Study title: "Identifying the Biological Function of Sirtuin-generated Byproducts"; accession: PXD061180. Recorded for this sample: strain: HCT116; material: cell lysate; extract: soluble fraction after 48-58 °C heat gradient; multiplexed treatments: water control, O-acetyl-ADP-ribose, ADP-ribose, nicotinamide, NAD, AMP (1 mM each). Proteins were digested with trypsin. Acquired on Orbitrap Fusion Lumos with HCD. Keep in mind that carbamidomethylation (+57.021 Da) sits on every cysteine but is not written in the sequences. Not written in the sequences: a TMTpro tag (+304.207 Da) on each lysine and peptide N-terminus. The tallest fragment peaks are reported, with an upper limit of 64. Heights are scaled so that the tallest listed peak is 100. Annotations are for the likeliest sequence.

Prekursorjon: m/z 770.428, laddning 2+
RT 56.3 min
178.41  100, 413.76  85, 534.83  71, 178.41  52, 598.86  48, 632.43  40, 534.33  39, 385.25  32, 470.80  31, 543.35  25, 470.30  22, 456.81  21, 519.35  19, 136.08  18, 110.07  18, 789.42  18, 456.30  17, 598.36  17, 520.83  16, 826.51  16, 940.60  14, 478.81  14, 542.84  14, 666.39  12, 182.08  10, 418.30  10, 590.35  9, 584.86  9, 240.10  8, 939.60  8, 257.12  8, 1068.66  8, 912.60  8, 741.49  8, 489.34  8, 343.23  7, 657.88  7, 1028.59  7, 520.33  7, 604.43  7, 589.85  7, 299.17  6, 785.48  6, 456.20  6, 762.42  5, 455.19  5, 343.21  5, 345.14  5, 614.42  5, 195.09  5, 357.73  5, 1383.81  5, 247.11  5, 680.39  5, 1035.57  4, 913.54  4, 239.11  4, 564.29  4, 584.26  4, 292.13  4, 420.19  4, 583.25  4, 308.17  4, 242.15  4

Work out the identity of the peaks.
y1 +Y at 182.08, y2 +Y at 345.14, b1 +L at 418.30, b2 +T at 519.35, b3 +L at 632.43, b5 +HG at 826.51, b5^2 at 413.76, b6 +L at 939.60, b6^2 at 470.30, b7^2 +Q at 534.33, b8^2 +Q at 598.36, y3-H2O at 455.19, y4-H2O at 583.25, b3-H2O at 614.42, a3 at 604.43, internal-GLQ at 299.17, internal-LHG at 308.17, internal-QQY at 420.19, imm(H) at 110.07, imm(Y) at 136.08

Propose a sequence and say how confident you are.
1) LTLHGLQQYY (99%)

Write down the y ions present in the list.
y1 and y2.

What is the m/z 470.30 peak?
m/z 470.30 is assigned as b6^2, that is, the first 6 residues (LTLHGL), charge 2+.